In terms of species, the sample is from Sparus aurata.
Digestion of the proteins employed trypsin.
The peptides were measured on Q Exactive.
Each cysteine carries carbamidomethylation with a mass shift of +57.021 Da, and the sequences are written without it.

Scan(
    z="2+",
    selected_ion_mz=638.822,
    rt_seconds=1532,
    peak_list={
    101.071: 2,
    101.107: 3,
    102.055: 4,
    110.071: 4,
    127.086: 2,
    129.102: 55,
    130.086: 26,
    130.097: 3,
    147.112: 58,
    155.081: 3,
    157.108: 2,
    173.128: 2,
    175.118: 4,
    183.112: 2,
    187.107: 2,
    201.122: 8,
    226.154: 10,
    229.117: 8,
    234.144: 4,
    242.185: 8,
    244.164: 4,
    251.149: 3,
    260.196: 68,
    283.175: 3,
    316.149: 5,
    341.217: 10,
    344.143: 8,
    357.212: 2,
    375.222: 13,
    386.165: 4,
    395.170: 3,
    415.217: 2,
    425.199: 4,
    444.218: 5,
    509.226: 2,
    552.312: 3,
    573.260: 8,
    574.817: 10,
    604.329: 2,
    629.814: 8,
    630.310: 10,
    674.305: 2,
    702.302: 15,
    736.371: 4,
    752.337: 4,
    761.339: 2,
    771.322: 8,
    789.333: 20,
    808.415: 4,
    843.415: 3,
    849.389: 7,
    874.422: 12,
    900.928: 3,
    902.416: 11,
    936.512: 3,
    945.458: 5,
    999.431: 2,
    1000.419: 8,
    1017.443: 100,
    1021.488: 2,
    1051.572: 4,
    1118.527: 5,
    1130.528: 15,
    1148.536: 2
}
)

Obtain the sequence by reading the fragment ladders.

The precursor ion at m/z 638.822 carries charge 2+, so its neutral mass is 1275.629 Da.

In the y series, reading runs from the C-terminus and begins at water plus a proton (19.018):
y1 147.112: +128.094 = K
y2 260.196: +113.084 = L/I
y3 375.222: +115.026 = D
From the last y ion up to MH+: 901.41 = an unresolved gap

b series, read from the N-terminus, starting from a proton (1.007):
b? 444.218: +443.211 = an unresolved gap
b? 573.260: +129.042 = E
b? 702.302: +129.042 = E
b? 789.333: +87.031 = S
b? 902.416: +113.083 = L/I
b? 1017.443: +115.027 = D
b? 1130.528: +113.085 = L/I
What remains between the final b ion and the whole peptide (MH+, less water)? 128.10 = K

What the steps support is {443.211}EESLDLK; they leave the rest open. Leu and Ile weigh the same, so both are written L.

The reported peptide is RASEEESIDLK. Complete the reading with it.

The gap of 443.211 is RASE, calculated 443.213.
Whole peptide: calculated 1275.631 Da, measured 1275.629.

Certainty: 99%
Marked peaks:
* 1017.443 = b9
* 260.196 = y2
* 147.112 = y1
* 129.102 = y1-18
* 130.086 = y1-17
* 789.333 = b7
* 702.302 = b6
* 1130.528 = b10
* 375.222 = y3
* 874.422 = a8
* 902.416 = b8
* 630.310 = prec-17^2+
* 629.814 = prec-18^2+
* 201.122 = internal SI
* 242.185 = y2-18
* 573.260 = b5
* 771.322 = b7-18
* 229.117 = internal ID
* 1000.419 = b9-17
* 316.149 = internal SID
* 444.218 = b4
* 386.165 = b7-18^2+
* 102.055 = E immonium
* 101.107 = K immonium
* 395.170 = b7^2+
* 183.112 = internal SI-18
* 999.431 = b9-18
* 357.212 = y3-18
* 674.305 = a6
* 761.339 = a7
* 509.226 = b9^2+
* 173.128 = internal SI-28